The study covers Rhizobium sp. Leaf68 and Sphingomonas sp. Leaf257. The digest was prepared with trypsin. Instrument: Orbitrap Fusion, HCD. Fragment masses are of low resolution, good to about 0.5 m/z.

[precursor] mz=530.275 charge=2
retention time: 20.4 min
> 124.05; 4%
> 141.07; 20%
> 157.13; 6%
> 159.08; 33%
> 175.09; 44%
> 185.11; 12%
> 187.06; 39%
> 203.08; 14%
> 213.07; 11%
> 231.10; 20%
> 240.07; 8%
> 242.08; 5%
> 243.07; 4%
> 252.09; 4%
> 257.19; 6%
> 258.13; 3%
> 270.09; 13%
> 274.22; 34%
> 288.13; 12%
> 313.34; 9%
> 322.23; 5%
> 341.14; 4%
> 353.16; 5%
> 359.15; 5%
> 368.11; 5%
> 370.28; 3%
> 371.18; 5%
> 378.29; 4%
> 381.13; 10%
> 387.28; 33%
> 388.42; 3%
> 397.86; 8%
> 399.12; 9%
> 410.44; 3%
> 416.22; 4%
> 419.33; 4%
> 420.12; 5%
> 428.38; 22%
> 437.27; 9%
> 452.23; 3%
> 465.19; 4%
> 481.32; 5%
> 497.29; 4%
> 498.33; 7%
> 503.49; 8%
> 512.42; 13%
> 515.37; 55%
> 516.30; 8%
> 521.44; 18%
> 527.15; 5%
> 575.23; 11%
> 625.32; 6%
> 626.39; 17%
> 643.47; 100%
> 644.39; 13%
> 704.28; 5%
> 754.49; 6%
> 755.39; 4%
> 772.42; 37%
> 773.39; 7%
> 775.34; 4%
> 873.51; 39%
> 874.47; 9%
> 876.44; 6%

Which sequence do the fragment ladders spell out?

Charge 2+ and m/z 530.275 put the neutral mass of the precursor at 1058.535 Da.

y-ion ladder, read starting at the C-terminus, from H2O plus a proton (19.018):
y1 175.09: +156.07 = R
y2 274.22: +99.13 = V
y3 387.28: +113.06 = L/I
y4 515.37: +128.09 = K/Q
y5 643.47: +128.10 = K/Q
y6 772.42: +128.95 = E
y7 873.51: +101.09 = T
Step from the last y ion to MH+: 186.03 = tentatively W, or A + D, or E + G, or S + V, order unknown

With a proton (1.007) as the starting point, the b ladder from the N-terminus reads:
b ion 187.06: +186.05 = tentatively W, or A + D, or E + G, or S + V, order unknown
b ion 288.13: +101.07 = T

Combined: [186.05]TE(K/Q)(K/Q)LVR. These steps give only the mass of each gap. L stands for leucine or isoleucine, which have the same mass.

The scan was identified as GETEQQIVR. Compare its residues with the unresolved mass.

186.05: GE, 186.064 by calculation
Calculated mass 1058.536 Da; observed 1058.535 Da.

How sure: firm
Peak annotations:
- y5, 643.47
- y4, 515.37
- y1, 175.09
- y7, 873.51
- b2, 187.06
- y6, 772.42
- y2, 274.22
- a2, 159.08
- y3, 387.28
- y7-H2O++, 428.38
- parent-H2O++, 521.44
- y5-NH3, 626.39
- y5 isotope, 644.39
- b3-H2O, 270.09
- b3, 288.13
- y7++, 437.27
- b4-H2O, 399.12
- y7 isotope, 874.47
- y4 isotope, 516.30
- y4-NH3, 498.33
- y6 isotope, 773.39
- y6-H2O, 754.49
- y2-NH3, 257.19
- y1-H2O, 157.13
- b5-H2O, 527.15
- y5++, 322.23
- y4-H2O, 497.29
- y3-NH3, 370.28
- y3 isotope, 388.42